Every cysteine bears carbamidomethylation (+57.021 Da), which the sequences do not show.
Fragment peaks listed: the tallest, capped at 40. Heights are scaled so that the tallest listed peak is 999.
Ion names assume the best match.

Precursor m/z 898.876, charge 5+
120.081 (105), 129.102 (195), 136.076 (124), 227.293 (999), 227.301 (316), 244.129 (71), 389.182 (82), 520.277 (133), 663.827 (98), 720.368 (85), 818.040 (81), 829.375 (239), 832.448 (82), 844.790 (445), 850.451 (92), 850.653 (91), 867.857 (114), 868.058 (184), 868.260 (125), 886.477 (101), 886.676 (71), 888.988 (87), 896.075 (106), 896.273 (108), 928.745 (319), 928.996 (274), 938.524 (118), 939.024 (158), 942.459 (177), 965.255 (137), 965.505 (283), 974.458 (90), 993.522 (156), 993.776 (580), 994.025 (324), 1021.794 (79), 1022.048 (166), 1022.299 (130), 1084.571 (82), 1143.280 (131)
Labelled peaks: y14^2 (832.45), y15^2 +L (888.99), y16^2 +V (938.52), y22^3 (844.79), b3 +GVS (244.13), b5 +YL (520.28), b4-18 (389.18), a2 (129.10), immonium F (120.08), immonium Y (136.08), y16^2+i (939.02)
Sequence: GVSYLLM[+15.9949]GQVEENRGPVLPPESFVVLHRPNQDQILTNLSK
Posterior probability: 0.60

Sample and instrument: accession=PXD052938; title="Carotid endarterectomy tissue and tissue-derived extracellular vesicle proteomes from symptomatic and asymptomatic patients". In terms of species, the sample is from Homo sapiens. Proteolysis: trypsin. Setup: Orbitrap Exploris 480, HCD.